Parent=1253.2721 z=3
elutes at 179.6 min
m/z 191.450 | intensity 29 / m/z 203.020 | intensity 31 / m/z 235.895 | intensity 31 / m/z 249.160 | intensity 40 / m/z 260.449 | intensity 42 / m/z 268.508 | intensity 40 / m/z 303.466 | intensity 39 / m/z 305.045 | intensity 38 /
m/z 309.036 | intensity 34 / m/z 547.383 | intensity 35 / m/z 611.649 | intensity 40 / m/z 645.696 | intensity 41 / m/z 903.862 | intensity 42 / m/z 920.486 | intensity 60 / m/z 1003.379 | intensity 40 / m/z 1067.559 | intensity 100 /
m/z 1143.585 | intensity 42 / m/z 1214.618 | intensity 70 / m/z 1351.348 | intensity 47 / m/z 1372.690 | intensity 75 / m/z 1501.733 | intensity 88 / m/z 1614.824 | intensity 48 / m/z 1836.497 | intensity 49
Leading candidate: LYADSKGENIIHGSDSAENAAIESAFFFAAEEVVR
Confidence: weak, 60%
Observed mass: 3756.794 Da
Annotated peaks: 920.486 (y8), 1067.559 (y9), 1214.618 (y10), 1372.690 (y12), 1501.733 (y13), 1614.824 (y14), 249.160 (a2)

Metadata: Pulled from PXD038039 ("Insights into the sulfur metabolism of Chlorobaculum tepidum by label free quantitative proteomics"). Organism: Chlorobaculum tepidum TLS. Experimental condition: material: whole cell lysate; time: 40 hours post incubation. Proteolysis: trypsin. The method of fragmentation was HCD.